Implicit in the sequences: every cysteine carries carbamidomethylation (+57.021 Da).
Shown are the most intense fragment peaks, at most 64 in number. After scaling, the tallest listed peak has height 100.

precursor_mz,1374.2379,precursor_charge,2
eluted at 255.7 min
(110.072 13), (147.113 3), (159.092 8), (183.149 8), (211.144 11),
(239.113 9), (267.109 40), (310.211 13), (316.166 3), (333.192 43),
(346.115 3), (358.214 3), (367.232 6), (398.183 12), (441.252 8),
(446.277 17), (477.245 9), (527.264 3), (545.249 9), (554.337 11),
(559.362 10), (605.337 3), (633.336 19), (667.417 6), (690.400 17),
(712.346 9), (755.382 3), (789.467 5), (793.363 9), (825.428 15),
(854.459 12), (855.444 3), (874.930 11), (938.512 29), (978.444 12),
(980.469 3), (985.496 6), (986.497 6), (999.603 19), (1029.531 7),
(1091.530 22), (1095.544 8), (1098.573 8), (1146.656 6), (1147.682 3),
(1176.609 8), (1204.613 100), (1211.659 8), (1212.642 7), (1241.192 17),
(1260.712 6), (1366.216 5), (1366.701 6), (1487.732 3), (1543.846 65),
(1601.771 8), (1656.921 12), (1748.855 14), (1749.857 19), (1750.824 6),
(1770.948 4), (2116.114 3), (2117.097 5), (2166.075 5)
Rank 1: HEPIGVCGQIIPWNFPLVMLIWK [99%]
Modified residues: only the fixed ones; Mass error: +4.4 ppm; Explained intensity: 80%; Residues whose order the peaks leave open: H1-E2, P3-I4, G5-V6, G8-Q9, P12-W13, P16-L17
Peak assignments:
b11	1204.613
y12	1543.846
y2	333.192
b2	267.109
b10	1091.530
y8	999.603
b6	633.336
b15 M+1	1749.857
y21++	1241.192
y5	690.400
y3	446.277
b15	1748.855
internal PLV	310.211
imm(H)	110.072
y13	1656.921
b9	978.444
internal PWN	398.183
internal PLVML	554.337
b15++	874.930
internal PI	211.144
y4	559.362
b4	477.245
internal PWNF	545.249
a2	239.113
b7	793.363
a11	1176.609
b14	1601.771
internal PI-CO	183.149
internal PLVM	441.252
imm(W)	159.092
b18++	1029.531
internal PIGV	367.232
internal PLVMLI	667.417
y10	1260.712
y6	789.467
internal PWNFPL	755.382
y2-NH3	316.166
b13	1487.732
y1	147.113
internal PIGVC	527.264
a6	605.337
internal CGQ	346.115
internal FPL	358.214

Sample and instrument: The biological source of the sample is Homo sapiens. Sample details: material: cell line; strain: TOV112DR. The digest was prepared with trypsin. Ions fragmented via HCD.